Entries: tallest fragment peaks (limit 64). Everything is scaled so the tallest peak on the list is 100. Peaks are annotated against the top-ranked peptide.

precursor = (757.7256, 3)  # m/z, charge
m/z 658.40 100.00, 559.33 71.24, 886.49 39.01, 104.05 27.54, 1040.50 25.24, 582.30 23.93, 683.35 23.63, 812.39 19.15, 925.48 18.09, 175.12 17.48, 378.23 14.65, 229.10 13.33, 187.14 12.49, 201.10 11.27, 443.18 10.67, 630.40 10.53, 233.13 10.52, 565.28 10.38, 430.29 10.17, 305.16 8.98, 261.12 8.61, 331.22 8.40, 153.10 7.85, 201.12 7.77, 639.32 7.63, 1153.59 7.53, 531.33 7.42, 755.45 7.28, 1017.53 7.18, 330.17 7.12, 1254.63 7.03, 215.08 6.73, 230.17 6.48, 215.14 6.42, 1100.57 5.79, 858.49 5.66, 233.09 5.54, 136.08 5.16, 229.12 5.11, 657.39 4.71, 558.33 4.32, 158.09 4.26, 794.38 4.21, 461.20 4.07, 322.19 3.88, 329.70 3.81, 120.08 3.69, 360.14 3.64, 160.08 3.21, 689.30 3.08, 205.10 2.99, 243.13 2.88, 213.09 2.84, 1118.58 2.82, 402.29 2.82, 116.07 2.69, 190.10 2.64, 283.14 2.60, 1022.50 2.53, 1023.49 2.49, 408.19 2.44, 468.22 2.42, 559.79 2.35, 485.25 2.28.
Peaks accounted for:
175.12	y1 +R
322.19	y2 +F
485.25	y3 +Y
582.30	y4 +P
683.35	y5 +T
812.39	y6 +E
925.48	y7 +L
1040.50	y8 +D
1153.59	y9 +L
1254.63	y10 +T
331.22	b1 +(+229.16)-T
430.29	b2 +V
559.33	b3 +E
658.40	b4 +V
755.45	b5 +P
886.49	b6 +M
1017.53	b7 +M
1118.58	b8 +T
158.09	y1-NH3
305.16	y2-NH3
468.22	y3-NH3
565.28	y4-NH3
283.14	y4-NH3++
794.38	y6-H2O
1022.50	y8-H2O
1100.57	b8-H2O
402.29	a2
531.33	a3
630.40	a4
858.49	a6
187.14	int TL-CO
201.10	int PM-CO
201.12	int VE-CO
205.10	int MT-CO
215.08	int MT-H2O
215.14	int TL
229.10	int PM
229.12	int VE
233.09	int MT
233.13	int PY-CO
243.13	int LE
261.12	int PY
330.17	int TLD
360.14	int PMM
408.19	int PYF
689.30	int PMMTLD
104.05	imm M
120.08	imm F
136.08	imm Y
230.17	tag ion
Putative peptide: (+229.16)-TVEVPMMTLDLETPYFR (confidence 99%)
Mods: a TMT 6/10/11-plex tag on the N-terminus
Explained intensity: 89%
Cleavages seen: 16 of 16
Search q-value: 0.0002
Neutral mass: 2270.155 Da

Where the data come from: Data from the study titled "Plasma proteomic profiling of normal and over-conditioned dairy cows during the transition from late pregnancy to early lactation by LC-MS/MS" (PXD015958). The sample was obtained from Bos taurus. The protease here was trypsin. Note that the instrument was Q Exactive Plus.